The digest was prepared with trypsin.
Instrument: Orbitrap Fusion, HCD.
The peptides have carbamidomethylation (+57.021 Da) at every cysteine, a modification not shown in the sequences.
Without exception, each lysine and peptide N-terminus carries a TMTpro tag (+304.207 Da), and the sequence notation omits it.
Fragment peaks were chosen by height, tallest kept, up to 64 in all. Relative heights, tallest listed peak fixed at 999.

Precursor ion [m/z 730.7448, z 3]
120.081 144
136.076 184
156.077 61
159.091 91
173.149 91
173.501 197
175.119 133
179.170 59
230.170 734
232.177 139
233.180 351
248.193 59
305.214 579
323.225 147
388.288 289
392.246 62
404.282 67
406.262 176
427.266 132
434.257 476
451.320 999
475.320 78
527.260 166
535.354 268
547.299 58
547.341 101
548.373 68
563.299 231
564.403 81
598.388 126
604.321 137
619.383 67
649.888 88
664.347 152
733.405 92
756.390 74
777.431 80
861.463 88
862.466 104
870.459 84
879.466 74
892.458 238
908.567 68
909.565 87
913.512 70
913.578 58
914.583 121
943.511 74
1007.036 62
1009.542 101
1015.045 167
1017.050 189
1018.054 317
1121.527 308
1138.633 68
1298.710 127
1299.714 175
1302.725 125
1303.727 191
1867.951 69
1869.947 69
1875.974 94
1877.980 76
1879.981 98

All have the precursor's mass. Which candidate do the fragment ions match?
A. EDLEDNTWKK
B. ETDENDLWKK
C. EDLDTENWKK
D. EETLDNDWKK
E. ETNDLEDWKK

Choose D, EETLDNDWKK.

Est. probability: 99%
Peak identities: Imm-W 159.091, whole tag 305.214, a1 406.262, b1 434.257, y1 451.320, y3^2 535.354, b2 563.299, y5^2 649.888, b3 664.347, b4 777.431, b9^2 870.459, b5 892.458, b7 1121.527